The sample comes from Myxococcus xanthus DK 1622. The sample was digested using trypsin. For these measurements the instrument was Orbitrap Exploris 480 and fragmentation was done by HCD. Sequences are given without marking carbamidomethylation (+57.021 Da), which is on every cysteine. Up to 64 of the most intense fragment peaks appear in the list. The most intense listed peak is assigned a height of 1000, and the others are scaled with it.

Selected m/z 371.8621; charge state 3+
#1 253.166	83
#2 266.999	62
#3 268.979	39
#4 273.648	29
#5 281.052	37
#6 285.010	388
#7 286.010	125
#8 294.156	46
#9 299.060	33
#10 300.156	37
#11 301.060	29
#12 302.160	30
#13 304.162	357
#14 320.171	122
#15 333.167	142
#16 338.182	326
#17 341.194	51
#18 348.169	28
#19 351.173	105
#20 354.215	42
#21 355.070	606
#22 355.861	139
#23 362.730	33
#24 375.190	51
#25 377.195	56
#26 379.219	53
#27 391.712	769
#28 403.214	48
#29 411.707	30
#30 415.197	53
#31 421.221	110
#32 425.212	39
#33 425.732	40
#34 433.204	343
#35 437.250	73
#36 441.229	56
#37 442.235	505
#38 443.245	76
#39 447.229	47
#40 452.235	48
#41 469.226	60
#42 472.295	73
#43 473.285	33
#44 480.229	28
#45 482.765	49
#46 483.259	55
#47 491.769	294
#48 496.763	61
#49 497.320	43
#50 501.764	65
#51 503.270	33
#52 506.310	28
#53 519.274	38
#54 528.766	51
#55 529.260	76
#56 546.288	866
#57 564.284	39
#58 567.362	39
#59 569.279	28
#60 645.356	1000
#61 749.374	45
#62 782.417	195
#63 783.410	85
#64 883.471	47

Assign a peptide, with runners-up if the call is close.
MVTHVIEER, probability 0.99

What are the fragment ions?
| m/z | ion |
|---|---|
| 304.162 | y2 |
| 433.204 | y3 |
| 546.288 | y4 |
| 273.648 | y4^2+ |
| 645.356 | y5 |
| 782.417 | y6 |
| 391.712 | y6^2+ |
| 883.471 | y7 |
| 442.235 | y7^2+ |
| 491.769 | y8^2+ |
| 469.226 | b4 |
| 341.194 | b6^2+ |
| 415.197 | y3-H2O |
| 529.260 | y4-NH3 |
| 482.765 | y8-H2O^2+ |
| 483.259 | y8-NH3^2+ |
| 441.229 | a4 |
| 320.171 | int(VTH-H2O) |
| 338.182 | int(VTH) |
| 437.250 | int(VTHV) |

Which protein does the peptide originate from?
HTH-type transcriptional regulator (MXAN_3679, Q1D657), residues 113 to 121.

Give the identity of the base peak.
The annotation at m/z 645.356 is y5, which stands for the last 5 residues (VIEER), charge 1+.